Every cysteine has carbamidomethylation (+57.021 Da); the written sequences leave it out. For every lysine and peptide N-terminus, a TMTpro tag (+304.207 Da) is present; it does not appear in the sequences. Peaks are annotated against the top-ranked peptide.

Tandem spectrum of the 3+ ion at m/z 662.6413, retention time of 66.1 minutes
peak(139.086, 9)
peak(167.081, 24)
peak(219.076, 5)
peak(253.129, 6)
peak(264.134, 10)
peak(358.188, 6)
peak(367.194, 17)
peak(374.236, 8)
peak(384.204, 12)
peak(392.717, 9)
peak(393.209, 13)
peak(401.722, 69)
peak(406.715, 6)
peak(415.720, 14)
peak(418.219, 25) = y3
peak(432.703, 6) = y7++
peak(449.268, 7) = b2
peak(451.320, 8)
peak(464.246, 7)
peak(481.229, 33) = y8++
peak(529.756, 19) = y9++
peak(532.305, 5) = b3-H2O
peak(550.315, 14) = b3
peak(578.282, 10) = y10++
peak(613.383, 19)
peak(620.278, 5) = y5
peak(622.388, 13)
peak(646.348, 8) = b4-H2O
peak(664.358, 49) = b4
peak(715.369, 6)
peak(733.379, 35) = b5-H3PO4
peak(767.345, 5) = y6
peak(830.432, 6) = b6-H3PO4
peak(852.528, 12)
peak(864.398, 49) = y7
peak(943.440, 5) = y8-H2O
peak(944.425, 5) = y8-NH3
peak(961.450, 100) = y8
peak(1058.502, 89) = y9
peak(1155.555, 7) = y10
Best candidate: SGTNS(+79.97)PPPPFSDWGR [0.99]
Mods: phosphorylation on S5 | Formula: C79[13C]7H126N21[15N]2O29P | Theoretical neutral mass: 1984.9005 Da | Precursor error: +0.8 ppm | Explained intensity: 64% | From protein: F-box only protein 4 (FBXO4, Q9UKT5) | Position in protein: 8-22 | Measured neutral mass: 1984.902 Da | Order not fixed by the main ion series: S1-G2, S11-D12, W13-R15

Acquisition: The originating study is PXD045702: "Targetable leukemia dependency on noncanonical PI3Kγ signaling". This one is from Homo sapiens. Urea lysis, reduction/alkylation, LysC/trypsin digestion, TMTpro-18plex labelling, Fe-NTA phosphopeptide enrichment (mini-phos), StageTip desalting; nanoLC on Accucore C18 column, Orbitrap Fusion Lumos with FAIMSpro, high-resolution MS2. Recorded for this sample: extract: phosphopeptide enrichment (Fe-NTA). Proteins were proteolysed with trypsin. The instrument in this experiment was Orbitrap Fusion Lumos; ions were fragmented by HCD.